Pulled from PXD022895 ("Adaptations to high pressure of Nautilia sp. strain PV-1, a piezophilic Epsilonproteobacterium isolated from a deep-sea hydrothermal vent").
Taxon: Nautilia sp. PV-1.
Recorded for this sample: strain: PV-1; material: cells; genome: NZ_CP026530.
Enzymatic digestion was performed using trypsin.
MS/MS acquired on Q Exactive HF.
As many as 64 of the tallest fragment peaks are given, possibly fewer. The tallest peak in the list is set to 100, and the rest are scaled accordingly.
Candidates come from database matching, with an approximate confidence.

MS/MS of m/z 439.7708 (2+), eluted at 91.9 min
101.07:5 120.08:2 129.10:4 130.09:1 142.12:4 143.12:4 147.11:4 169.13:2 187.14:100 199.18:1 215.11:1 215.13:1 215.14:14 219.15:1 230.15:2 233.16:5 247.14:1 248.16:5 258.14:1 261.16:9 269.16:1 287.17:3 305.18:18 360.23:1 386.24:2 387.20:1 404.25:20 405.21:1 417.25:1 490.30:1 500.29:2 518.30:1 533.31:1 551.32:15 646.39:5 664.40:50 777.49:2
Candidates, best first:
- TILFVGTK: 0.99
Modified residues: none
Precursor mass error: -0.3 ppm
Explained intensity: 92%
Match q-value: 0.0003
Measured neutral mass: 877.527 Da
Order taken from the database: none
Marked peaks: 147.11 (y1); 248.16 (y2); 305.18 (y3); 404.25 (y4); 551.32 (y5); 664.40 (y6); 777.49 (y7); 215.14 (b2); 129.10 (y1-H2O); 130.09 (y1-NH3); 230.15 (y2-H2O); 287.17 (y3-H2O); 386.24 (y4-H2O); 533.31 (y5-H2O); 646.39 (y6-H2O); 187.14 (a2); 219.15 (int FV-CO); 233.16 (int LF-CO); 247.14 (int FV); 258.14 (int VGT); 261.16 (int LF); 360.23 (int LFV); 405.21 (int FVGT); 417.25 (int LFVG); 120.08 (F immonium)